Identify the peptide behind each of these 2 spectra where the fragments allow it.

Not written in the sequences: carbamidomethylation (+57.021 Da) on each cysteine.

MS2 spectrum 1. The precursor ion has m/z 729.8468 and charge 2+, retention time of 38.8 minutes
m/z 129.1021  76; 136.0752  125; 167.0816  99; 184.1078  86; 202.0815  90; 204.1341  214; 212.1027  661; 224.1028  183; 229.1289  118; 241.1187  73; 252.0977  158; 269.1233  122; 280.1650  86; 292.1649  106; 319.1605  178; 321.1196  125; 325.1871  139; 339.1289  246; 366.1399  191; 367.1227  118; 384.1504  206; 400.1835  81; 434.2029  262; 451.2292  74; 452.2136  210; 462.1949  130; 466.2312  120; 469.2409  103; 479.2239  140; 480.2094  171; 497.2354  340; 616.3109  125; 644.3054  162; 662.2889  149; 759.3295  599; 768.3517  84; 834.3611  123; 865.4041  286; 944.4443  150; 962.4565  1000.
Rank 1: N[+0.9840]GPNLPPSSQFN[+0.9840]GK (0.65); NGPN[+0.9840]LPPSSQFN[+0.9840]GK (0.35)
The doubt is over which residue is modified.
Fragment assignments under the best match: 129.1021 y1-H2O | 184.1078 int PN-CO | 204.1341 y2 | 212.1027 int PN | 252.0977 b3-H2O | 269.1233 int GPN | 319.1605 y3 | 325.1871 int PNL | 366.1399 b4-H2O | 367.1227 b4-NH3 | 384.1504 b4 | 400.1835 int PSSQ | 466.2312 y4 | 469.2409 a5 | 479.2239 b5-H2O | 480.2094 b5-NH3 | 497.2354 b5 | 644.3054 int PPSSQF | 768.3517 y7 | 865.4041 b9 | 944.4443 y9-H2O | 962.4565 y9

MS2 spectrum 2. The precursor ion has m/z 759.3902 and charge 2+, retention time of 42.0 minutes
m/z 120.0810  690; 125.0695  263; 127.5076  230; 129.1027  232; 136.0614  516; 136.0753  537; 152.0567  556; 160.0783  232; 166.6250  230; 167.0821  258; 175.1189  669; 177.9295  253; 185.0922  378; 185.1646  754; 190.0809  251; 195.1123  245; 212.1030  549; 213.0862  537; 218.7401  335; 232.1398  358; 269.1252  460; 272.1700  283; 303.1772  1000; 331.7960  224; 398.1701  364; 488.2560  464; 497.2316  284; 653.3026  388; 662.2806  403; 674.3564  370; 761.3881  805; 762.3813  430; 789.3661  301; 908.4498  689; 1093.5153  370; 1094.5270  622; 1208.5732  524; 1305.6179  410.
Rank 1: VIPN[+0.9840]GQFSSVANAGR (0.55); VIPNGQ[+0.9840]FSSVANAGR (0.45)
The doubt is over which residue is modified.
Fragment assignments under the best match: 120.0810 Imm-F | 175.1189 y1 | 185.0922 int PN[+0.9840]-CO | 185.1646 a2 | 213.0862 int PN[+0.9840] | 232.1398 y2 | 303.1772 y3 | 488.2560 y5 | 674.3564 y7 | 761.3881 y8 | 908.4498 y9 | 1208.5732 y12 | 1305.6179 y13

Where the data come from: The protein sample was treated with trypsin for digestion. The instrument in this experiment was Q Exactive HF.